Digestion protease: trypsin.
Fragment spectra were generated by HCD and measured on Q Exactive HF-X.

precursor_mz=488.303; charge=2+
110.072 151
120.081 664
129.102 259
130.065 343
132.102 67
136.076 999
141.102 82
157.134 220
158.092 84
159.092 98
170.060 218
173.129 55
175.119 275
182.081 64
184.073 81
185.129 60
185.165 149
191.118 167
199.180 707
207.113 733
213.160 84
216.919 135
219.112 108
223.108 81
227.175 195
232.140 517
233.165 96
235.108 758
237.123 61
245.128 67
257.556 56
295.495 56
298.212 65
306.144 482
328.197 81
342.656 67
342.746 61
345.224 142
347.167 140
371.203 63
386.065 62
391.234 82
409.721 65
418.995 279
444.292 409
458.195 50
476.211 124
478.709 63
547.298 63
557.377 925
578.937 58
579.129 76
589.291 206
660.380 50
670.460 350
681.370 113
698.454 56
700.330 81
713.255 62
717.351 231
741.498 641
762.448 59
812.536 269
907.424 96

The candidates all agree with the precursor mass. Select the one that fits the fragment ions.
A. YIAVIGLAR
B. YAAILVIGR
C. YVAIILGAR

Best fit: B
For the b and y ions, the match counts are 2 for A, 10 for B and 2 for C.

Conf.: confident
What each peak is: 136.076 imm(Y) | 157.134 int AI-CO | 158.092 y1-NH3 | 175.119 y1 | 185.129 int AI | 185.165 int LV-CO | 199.180 int IL-CO | 207.113 a2 | 213.160 int LV | 227.175 int IL | 232.140 y2 | 235.108 b2 | 298.212 int AIL | 306.144 b3 | 328.197 y3-NH3 | 345.224 y3 | 444.292 y4 | 557.377 y5 | 670.460 y6 | 741.498 y7 | 812.536 y8